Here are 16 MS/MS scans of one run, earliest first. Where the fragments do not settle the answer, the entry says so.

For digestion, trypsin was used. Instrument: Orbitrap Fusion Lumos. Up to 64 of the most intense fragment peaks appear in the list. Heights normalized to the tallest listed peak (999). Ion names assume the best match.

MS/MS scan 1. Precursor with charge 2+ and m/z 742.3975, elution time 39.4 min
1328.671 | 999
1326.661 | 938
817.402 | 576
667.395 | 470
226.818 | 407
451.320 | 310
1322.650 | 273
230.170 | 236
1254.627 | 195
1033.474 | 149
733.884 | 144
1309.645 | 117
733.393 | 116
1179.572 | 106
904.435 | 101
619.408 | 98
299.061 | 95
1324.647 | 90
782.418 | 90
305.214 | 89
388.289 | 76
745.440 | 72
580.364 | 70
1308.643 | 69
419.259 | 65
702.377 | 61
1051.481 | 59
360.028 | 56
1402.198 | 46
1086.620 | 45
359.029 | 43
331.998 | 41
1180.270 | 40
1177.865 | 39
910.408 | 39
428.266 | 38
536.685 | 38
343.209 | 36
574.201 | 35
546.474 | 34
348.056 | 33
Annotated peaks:
y1 +K[TMTpro]	451.32
y2 +E	580.36
y3 +S	667.40
y4 +D	782.42
b1 +[TMTpro]-N	419.26
b4 +D[Dehydrated]VS	702.38
b5 +D	817.40
b6 +S	904.44
b7 +E	1033.47
precursor-18^2	733.39
precursor-17^2	733.88
whole tag	305.21
Best candidate: [TMTpro]-ND[Dehydrated]VSDSEK[TMTpro], 55% or [TMTpro]-NDVS[Dehydrated]DSEK[TMTpro], 30%
Localization is not certain.

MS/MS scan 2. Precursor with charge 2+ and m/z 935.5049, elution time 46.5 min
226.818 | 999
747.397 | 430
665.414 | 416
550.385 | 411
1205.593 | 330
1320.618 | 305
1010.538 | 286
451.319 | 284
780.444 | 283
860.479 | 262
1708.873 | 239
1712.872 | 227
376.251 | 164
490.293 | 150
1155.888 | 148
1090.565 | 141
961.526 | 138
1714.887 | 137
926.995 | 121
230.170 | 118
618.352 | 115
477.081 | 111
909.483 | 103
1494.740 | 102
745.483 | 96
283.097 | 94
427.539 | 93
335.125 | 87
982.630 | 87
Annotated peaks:
y1 +K[TMTpro]	451.32
y2 +V	550.39
y3 +D	665.41
y4 +N[Deamidated]	780.44
y5 +E	909.48
y6 +T	1010.54
b1 +[TMTpro]-A	376.25
b2 +N	490.29
b3 +Q	618.35
b4 +E	747.40
b5 +I	860.48
b6 +T	961.53
b7 +E	1090.57
b8 +N[Deamidated]	1205.59
b9 +D	1320.62
precursor-17^2	927.00
Best candidate: [TMTpro]-ANQEITEN[Deamidated]DVK[TMTpro], 99%

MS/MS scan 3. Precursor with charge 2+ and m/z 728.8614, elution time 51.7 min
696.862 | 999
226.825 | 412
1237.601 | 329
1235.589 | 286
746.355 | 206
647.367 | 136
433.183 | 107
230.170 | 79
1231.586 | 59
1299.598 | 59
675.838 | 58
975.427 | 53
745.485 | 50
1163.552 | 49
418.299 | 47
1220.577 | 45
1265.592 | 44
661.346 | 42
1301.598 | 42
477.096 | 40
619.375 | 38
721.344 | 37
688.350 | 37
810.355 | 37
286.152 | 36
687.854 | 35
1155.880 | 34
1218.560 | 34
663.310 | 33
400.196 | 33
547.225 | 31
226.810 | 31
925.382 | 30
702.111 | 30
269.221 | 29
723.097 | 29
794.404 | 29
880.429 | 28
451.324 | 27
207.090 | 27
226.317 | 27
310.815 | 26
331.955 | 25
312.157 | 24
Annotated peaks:
y6	810.36
y7 +D	925.38
b1 +[TMTpro]-L	418.30
b3 +ND	647.37
b4 +M[Oxidation]	794.40
y3-17	433.18
y4-17	547.23
y6-64	746.36
y8-64	975.43
a3	619.38
precursor-64^2	696.86
Best candidate: [TMTpro]-LNDM[Oxidation]VNW[Dioxidation]GR, 40%

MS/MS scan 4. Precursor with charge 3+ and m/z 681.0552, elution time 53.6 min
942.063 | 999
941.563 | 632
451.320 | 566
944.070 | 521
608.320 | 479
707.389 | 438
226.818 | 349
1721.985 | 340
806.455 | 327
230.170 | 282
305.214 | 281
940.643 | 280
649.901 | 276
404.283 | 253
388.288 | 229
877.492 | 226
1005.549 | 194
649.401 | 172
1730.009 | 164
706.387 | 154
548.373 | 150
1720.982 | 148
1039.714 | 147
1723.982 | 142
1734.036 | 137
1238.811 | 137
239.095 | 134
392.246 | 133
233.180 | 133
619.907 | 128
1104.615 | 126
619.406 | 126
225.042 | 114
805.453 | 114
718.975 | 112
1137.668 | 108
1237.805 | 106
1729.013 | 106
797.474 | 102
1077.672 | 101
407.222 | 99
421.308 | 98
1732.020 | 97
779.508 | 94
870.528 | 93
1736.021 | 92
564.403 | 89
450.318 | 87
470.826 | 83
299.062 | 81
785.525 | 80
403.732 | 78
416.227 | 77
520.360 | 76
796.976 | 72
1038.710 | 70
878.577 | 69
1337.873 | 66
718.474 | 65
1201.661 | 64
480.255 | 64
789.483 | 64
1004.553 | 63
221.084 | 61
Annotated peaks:
y1 +K[TMTpro]	451.32
y2 +L	564.40
b5	480.26
b8^2 +LHT	416.23
y4-17	789.48
y12-17	1729.01
b8-18^2	407.22
whole tag	305.21
y12-17 13C	1730.01
Best candidate: TGHALLHTLYQQNLK[TMTpro], 70%

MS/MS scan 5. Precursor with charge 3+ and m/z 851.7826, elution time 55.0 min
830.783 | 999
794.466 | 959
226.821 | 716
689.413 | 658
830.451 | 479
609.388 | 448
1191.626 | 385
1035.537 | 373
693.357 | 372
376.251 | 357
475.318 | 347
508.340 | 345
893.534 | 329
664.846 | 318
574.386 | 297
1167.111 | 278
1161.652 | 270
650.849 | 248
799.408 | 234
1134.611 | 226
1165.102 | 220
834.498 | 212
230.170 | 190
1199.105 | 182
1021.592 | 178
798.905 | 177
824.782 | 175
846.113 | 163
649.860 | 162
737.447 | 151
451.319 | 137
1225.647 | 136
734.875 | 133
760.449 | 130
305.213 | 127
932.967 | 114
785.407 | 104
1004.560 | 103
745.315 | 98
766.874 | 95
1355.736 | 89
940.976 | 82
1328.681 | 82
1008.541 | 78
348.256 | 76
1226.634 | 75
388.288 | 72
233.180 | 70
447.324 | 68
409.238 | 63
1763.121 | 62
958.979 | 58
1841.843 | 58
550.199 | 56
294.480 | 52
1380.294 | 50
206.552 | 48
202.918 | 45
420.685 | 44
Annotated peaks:
y1 +K[TMTpro]	451.32
y2 +G	508.34
y3 +T	609.39
y4 +Q	737.45
y5 +G	794.47
y6 +V	893.53
y7 +Q	1021.59
y9 +GM[Oxidation]	1225.65
y15^2	932.97
b1 +[TMTpro]-A	376.25
b2 +V	475.32
b3 +V	574.39
b4 +D	689.41
b5 +A	760.45
b7 +GW[Dioxidation]	1035.54
b8 +V	1134.61
b9 +G	1191.63
b10 +H	1328.68
b10^2	664.85
b11^2 +G	693.36
b12^2 +M[Oxidation]	766.87
y7-17	1004.56
y9-64	1161.65
y11-64	1355.74
a1	348.26
a2	447.32
precursor-64^3	830.45
precursor-17^3	846.11
whole tag	305.21
precursor-64^3 13C	830.78
Best candidate: [TMTpro]-AVVDAGW[Dioxidation]VGHGM[Oxidation]QVGQTGK[TMTpro], 90%

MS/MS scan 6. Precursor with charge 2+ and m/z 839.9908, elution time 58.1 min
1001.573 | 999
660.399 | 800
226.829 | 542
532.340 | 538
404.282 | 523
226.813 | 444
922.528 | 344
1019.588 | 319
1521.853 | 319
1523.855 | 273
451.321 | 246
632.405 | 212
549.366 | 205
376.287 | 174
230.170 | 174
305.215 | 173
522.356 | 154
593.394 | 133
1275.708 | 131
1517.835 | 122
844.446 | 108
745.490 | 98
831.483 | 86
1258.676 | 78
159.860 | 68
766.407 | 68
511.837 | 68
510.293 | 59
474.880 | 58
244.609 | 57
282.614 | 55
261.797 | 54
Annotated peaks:
y1 +K[TMTpro]	451.32
y2 +A	522.36
y3 +A	593.39
y6 +E[Dehydrated]FA	922.53
y7 +P	1019.59
y7^2	510.29
y9 +QQ	1275.71
b1 +[TMTpro]-V	404.28
b2 +Q	532.34
b3 +Q	660.40
y7-18	1001.57
y9-17	1258.68
a1	376.29
a3	632.41
precursor-17^2	831.48
whole tag	305.22
Best candidate: [TMTpro]-VQQPE[Dehydrated]FAAAK[TMTpro], 85%

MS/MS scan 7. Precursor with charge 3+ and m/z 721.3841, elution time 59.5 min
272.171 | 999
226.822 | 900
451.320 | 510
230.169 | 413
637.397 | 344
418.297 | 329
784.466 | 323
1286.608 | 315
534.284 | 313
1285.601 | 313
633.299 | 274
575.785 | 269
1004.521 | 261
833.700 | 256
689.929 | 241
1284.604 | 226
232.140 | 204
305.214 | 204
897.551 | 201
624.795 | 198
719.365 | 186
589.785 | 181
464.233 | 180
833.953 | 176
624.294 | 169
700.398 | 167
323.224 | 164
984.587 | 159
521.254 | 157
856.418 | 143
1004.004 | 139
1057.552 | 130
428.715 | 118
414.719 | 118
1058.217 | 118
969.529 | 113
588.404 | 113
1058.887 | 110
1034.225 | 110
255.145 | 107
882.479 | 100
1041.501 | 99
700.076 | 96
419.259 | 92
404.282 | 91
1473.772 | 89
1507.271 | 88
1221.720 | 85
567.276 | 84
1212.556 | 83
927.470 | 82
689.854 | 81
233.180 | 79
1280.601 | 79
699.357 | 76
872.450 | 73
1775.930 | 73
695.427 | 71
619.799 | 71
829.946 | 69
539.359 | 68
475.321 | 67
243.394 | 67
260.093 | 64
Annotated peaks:
y1 +K[TMTpro]	451.32
y2 +W	637.40
y3 +F	784.47
y4 +L	897.55
y5 +S	984.59
y13^2	872.45
b1 +[TMTpro]-N	419.26
b2 +N[Deamidated]	534.28
b5 +AGG	719.37
b6 +H	856.42
b6^2	428.72
b7^2 +A	464.23
b8 +N	1041.50
b8^2	521.25
b9^2 +H	589.79
b10^2 +S	633.30
b10-18^2	624.29
whole tag	305.21
b10-18^2 13C	624.80
Best candidate: [TMTpro]-NN[Deamidated]AGGHANHSLFWK[TMTpro], 98%

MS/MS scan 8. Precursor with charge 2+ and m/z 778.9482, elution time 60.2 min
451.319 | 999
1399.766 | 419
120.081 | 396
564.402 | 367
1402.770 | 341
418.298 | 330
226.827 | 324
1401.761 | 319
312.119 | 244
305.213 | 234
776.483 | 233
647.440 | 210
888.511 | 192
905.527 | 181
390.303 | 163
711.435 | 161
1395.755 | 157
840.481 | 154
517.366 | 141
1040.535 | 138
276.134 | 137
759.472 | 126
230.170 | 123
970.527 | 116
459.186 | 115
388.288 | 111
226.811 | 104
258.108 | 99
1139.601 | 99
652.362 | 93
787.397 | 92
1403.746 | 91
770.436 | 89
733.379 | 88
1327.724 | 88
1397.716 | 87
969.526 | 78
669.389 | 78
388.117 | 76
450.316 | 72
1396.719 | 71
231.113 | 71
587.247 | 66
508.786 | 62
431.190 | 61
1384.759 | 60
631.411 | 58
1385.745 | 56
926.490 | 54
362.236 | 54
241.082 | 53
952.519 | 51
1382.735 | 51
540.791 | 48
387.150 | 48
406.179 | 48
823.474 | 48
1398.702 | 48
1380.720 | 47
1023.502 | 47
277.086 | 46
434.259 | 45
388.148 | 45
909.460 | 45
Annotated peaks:
y1 +K[TMTpro]	451.32
y2 +W[Dioxidation]	669.39
y4 +QE	926.49
y5 +N	1040.54
y6 +V	1139.60
b1 +[TMTpro]-L	418.30
b2 +V	517.37
b3 +N	631.41
b4 +Q	759.47
b5 +E	888.51
y2-17	652.36
y4-17	909.46
y5-17	1023.50
a1	390.30
precursor-17^2	770.44
whole tag	305.21
Best candidate: [TMTpro]-LVNQEW[Dioxidation]K[TMTpro], 90%

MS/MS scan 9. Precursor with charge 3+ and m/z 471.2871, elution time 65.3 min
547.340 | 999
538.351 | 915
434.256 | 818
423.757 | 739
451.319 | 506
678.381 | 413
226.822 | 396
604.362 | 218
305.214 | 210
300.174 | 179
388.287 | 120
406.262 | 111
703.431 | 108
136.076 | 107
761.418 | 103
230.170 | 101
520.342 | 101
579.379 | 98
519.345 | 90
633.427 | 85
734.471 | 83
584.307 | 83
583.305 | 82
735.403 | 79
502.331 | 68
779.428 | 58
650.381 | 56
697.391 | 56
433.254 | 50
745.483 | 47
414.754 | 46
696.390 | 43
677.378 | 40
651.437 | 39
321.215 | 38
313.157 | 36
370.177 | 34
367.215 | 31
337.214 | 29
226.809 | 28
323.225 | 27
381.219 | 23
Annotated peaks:
y1 +K[TMTpro]	451.32
y2 +S	538.35
y3 +I	651.44
y4 +T[Dehydrated]	734.47
b1 +[TMTpro]-E	434.26
b2 +L	547.34
b3 +M	678.38
b4 +T[Dehydrated]	761.42
y2-18	520.34
y3-18	633.43
a1	406.26
a2	519.35
a3	650.38
whole tag	305.21
Best candidate: [TMTpro]-ELMT[Dehydrated]ISK[TMTpro], 75% or [TMTpro]-ELMTIS[Dehydrated]K[TMTpro], 10%
Localization is not certain.

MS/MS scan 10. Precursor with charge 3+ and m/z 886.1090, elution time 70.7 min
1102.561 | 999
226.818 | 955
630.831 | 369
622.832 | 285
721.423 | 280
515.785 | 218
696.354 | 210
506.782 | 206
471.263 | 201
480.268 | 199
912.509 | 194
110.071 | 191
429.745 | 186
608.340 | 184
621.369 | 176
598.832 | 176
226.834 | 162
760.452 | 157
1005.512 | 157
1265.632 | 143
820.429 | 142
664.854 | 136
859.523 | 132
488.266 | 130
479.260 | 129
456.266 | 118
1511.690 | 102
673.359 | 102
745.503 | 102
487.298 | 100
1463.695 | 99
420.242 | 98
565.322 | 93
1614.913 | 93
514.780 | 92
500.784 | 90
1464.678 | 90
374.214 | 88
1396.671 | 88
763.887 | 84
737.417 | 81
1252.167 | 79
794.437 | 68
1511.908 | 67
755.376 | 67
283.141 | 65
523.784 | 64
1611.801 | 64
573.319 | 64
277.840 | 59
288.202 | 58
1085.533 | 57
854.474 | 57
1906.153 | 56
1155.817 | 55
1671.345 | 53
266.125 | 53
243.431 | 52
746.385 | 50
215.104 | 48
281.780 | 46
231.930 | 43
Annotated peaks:
y4	374.21
y5 +I	487.30
y7 +GE	673.36
y8 +F	820.43
y10 +GQ	1005.51
y11 +P	1102.56
y12 +Y	1265.63
y13 +M	1396.67
y14 +D	1511.69
b3 +[TMTpro]-ATM	608.34
b4 +L	721.42
b6^2 +H[Oxidation]T	488.27
b7^2 +A	523.78
b8^2 +V	573.32
b9^2 +D	630.83
b10^2 +M	696.35
b6-18^2	479.26
b7-18^2	514.78
internal VD	215.10
internal PGQ	283.14
immonium H	110.07
Best candidate: [TMTpro]-ATMLH[Oxidation]TAVDMYPGQFGEIGAAR, 25% or [TMTpro]-ATMLHTAVDM[Oxidation]YPGQFGEIGAAR, 20%
Localization is not certain.

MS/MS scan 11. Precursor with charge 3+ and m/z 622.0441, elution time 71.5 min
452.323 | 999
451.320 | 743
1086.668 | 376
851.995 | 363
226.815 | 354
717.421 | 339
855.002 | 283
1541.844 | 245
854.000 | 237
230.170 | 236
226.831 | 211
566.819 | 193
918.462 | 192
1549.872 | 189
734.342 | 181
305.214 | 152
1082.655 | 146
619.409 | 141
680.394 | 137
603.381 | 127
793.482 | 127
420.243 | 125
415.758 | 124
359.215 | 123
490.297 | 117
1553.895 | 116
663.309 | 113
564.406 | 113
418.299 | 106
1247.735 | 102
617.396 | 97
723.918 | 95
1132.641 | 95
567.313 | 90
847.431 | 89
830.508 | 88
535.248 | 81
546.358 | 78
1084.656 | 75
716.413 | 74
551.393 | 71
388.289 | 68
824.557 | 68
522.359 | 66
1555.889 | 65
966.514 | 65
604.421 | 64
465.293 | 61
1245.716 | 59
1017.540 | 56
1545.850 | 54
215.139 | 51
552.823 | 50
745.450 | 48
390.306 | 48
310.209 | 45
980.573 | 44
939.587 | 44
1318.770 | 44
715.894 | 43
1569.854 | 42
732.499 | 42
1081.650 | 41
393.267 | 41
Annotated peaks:
y1 +K[TMTpro]	451.32
y2 +A	522.36
y3 +P	619.41
y3^2	310.21
y4 +L	732.50
y6 +PE[Cation:Na]	980.57
y9 +PVA	1247.74
y10 +A	1318.77
y11^2 +Q	723.92
b1 +[TMTpro]-L	418.30
b2 +Q	546.36
b3 +A	617.40
b8	1132.64
b9 +L	1245.72
a1	390.31
whole tag	305.21
Best candidate: [TMTpro]-LQAPVAPELPAK[TMTpro] plus a sodium ion in place of a proton (+21.982 Da), site not determined, 90%

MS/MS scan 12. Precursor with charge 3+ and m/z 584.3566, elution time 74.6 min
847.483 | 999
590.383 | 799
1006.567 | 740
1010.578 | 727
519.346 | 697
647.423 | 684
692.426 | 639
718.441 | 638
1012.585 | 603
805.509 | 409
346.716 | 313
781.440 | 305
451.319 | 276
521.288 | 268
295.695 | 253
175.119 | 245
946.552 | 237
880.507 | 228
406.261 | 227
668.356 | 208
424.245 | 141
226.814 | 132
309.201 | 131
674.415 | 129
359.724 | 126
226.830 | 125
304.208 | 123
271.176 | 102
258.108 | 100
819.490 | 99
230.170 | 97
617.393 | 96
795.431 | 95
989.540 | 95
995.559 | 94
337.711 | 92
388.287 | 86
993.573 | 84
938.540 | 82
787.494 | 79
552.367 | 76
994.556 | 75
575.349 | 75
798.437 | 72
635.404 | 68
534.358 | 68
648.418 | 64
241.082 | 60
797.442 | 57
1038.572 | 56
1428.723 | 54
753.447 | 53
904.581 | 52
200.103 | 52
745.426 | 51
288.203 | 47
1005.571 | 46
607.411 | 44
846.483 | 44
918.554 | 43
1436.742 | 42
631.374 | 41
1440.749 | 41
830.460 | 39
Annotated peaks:
y1 +K[TMTpro]	451.32
y2 +T	552.37
y3 +T[Dehydrated]	635.40
y4 +G	692.43
y4^2	346.72
y5 +L	805.51
y6 +V	904.58
b1 +[TMTpro]-T	406.26
b2 +L	519.35
b3 +A	590.38
b4 +Q	718.44
b5 +E	847.48
b6 +V	946.55
y2-18	534.36
y3-18	617.39
y3-18^2	309.20
y4-18	674.42
y4-18^2	337.71
y5-18	787.49
b5-17	830.46
a5	819.49
a6	918.55
internal AQ	200.10
internal QE	258.11
Best candidate: [TMTpro]-TLAQEVLGT[Dehydrated]TK[TMTpro], 80% or [TMTpro]-TLAQEVLGTT[Dehydrated]K[TMTpro], 10%
Localization is not certain.

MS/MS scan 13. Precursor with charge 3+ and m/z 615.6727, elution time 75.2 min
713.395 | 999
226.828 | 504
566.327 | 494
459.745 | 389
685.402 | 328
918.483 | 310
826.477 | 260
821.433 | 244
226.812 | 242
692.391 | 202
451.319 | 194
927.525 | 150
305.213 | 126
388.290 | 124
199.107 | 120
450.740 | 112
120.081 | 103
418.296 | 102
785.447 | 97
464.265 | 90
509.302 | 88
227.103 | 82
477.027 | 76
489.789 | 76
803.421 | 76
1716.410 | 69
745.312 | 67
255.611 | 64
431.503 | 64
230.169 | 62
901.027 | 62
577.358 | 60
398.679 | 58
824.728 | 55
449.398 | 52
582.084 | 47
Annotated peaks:
y1 +K[TMTpro]	451.32
y3 +GS[Dehydrated]	577.36
y4 +D	692.39
y5 +E	821.43
y6 +P	918.48
y6^2	459.75
b2 +[TMTpro]-GF	509.30
b3 +G	566.33
b4 +F	713.40
b5 +I	826.48
b6 +T	927.53
y5-18	803.42
y6-18^2	450.74
a4	685.40
internal TP	199.11
internal PE	227.10
immonium F	120.08
whole tag	305.21
Best candidate: [TMTpro]-GFGFITPEDGS[Dehydrated]K[TMTpro], 70% or [TMTpro]-GFGFITPED[Dehydrated]GSK[TMTpro], 20%
Localization is not certain.

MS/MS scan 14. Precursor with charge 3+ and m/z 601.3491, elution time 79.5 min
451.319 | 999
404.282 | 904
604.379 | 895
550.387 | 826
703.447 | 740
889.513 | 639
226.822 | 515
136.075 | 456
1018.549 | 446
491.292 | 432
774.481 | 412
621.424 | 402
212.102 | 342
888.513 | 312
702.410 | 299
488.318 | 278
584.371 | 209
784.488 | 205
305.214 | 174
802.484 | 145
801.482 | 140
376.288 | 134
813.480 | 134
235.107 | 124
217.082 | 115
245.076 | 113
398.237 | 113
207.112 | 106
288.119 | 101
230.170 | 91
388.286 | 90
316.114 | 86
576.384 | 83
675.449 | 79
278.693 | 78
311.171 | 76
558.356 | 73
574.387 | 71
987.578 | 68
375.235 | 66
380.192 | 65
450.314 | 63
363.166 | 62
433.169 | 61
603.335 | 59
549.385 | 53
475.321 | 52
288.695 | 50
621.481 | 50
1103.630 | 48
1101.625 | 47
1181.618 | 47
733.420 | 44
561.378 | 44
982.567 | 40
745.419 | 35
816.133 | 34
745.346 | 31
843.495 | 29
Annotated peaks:
y1 +K[TMTpro]	451.32
y2 +V	550.39
y3 +A	621.42
y4 +Y	784.49
b1 +[TMTpro]-W	491.29
b2 +L	604.38
b3 +V	703.45
b4 +A	774.48
b5 +N[Deamidated]	889.51
b6 +E	1018.55
b7 +Y	1181.62
a2	576.38
a3	675.45
internal YA-28	207.11
internal N[Deamidated]E-28	217.08
internal YA	235.11
internal N[Deamidated]E	245.08
internal AN[Deamidated]E	316.11
immonium Y	136.08
whole tag	305.21
Best candidate: [TMTpro]-WLVAN[Deamidated]EYAVK[TMTpro], 98%

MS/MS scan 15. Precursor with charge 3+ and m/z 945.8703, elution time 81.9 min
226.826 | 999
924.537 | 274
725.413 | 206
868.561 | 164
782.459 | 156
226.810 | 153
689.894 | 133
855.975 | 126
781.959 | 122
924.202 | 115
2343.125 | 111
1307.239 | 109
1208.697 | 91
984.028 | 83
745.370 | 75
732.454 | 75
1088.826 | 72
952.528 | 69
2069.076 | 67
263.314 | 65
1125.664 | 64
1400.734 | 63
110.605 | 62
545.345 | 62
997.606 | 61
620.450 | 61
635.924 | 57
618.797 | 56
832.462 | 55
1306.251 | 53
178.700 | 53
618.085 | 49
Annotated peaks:
y5	545.35
y8 +PLI	868.56
y9 +E	997.61
y10 +Q	1125.66
b7^2	689.89
b8^2 +A	725.41
b9^2 +L	781.96
b12^2 +M[Oxidation]QE	984.03
y11-64	1208.70
precursor-64^3	924.20
b9^2 13C	782.46
precursor-64^3 13C	924.54
Best candidate: [TMTpro]-TK[TMTpro]PENAEALM[Oxidation]QEPLIAVLSR isolated at M+1, 90%

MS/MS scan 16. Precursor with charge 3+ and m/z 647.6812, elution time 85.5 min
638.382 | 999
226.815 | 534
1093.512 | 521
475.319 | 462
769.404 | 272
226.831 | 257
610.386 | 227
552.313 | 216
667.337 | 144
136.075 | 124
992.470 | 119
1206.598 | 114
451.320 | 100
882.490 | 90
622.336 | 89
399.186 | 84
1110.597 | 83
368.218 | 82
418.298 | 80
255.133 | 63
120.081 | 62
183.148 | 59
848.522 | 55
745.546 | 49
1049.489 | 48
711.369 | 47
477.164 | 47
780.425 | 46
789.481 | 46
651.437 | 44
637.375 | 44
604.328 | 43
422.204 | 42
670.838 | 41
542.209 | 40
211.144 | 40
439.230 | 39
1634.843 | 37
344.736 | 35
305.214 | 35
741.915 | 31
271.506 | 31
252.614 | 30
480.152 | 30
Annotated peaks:
y3 +YTR	439.23
y4 +I	552.31
y5 +D	667.34
y6 +L	780.43
y8 +DD[Dehydrated]	992.47
y9 +T	1093.51
y10 +I	1206.60
b1 +[TMTpro]-L	418.30
b2 +G	475.32
b3 +Y	638.38
b5 +PI	848.52
y3-17	422.20
a3	610.39
internal PI-28	183.15
internal PI	211.14
immonium Y	136.08
whole tag	305.21
Best candidate: [TMTpro]-LGYPITDD[Dehydrated]LDIYTR, 45% or [TMTpro]-LGYPITD[Dehydrated]DLDIYTR, 40%
Localization is not certain.